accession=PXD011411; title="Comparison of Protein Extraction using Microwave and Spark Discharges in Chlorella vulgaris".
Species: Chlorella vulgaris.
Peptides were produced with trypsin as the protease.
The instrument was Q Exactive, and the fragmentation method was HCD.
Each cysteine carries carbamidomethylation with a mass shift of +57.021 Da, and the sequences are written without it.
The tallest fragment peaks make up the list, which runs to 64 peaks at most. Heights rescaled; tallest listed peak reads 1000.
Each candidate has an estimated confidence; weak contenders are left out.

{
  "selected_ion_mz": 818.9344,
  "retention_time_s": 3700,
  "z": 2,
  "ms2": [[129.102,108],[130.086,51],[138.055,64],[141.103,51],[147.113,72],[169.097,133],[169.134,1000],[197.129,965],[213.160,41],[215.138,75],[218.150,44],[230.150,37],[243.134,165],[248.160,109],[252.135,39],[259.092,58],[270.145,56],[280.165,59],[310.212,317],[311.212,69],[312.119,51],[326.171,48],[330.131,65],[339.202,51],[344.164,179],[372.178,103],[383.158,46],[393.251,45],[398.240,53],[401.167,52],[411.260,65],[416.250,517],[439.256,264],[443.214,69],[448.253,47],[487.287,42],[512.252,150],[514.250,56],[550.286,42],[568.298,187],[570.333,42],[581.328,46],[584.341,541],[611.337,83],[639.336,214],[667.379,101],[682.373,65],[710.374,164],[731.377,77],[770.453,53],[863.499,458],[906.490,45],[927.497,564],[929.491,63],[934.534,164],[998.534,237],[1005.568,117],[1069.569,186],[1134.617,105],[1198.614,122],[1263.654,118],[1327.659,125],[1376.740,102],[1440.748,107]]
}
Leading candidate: PVLEEAAPVM(+15.99)PAPATK 99%
Modified residues: oxidation on M10
Monoisotopic mass: 1635.8542 Da
Mass error: +0.0 ppm
Share of listed intensity explained: 93%
Bond coverage: 12 of 15
Source protein: Uncharacterized protein (D9Q98_010223, A0A9D4TJV9)
Protein positions: 235-250
Organism: Chlorella vulgaris
Observed mass: 1635.854 Da
Order not shown by the fragments: P1-V2, P8-V9, P13-A14
Fragment annotation: 169.134 = a2 | 197.129 = b2 | 927.497 = y9 | 584.341 = y6 | 416.250 = y4 | 863.499 = y9-CH4SO | 310.212 = b3 | 439.256 = b4 | 998.534 = y10 | 639.336 = b6 | 568.298 = b5 | 1069.569 = y11 | 344.164 = PVM(+15.99) internal | 243.134 = LE internal | 710.374 = b7 | 934.534 = y10-CH4SO | 512.252 = PVM(+15.99)PA internal | 169.097 = AP internal | 1327.659 = y13 | 1198.614 = y12 | 1263.654 = y13-CH4SO | 1005.568 = y11-CH4SO | 248.160 = y2 | 129.102 = y1-H2O | 1440.748 = y14 | 1134.617 = y12-CH4SO | 372.178 = LEE internal | 1376.740 = y14-CH4SO | 667.379 = y7-CH4SO | 611.337 = a6 | 731.377 = y7 | 215.138 = LE-CO internal | 147.113 = y1 | 443.214 = LEEA internal | 682.373 = a7 | 330.131 = EEA internal | 411.260 = a4 | 259.092 = EE internal | 270.145 = PAT internal | 398.240 = y4-H2O | 401.167 = EEAA internal | 312.119 = EEA-H2O internal | 141.103 = AP-CO internal | 130.086 = y1-NH3 | 339.202 = AAPV internal | 906.490 = b9 | 550.286 = b5-H2O | 487.287 = y5 | 213.160 = VL internal | 252.135 = PAT-H2O internal | 230.150 = y2-H2O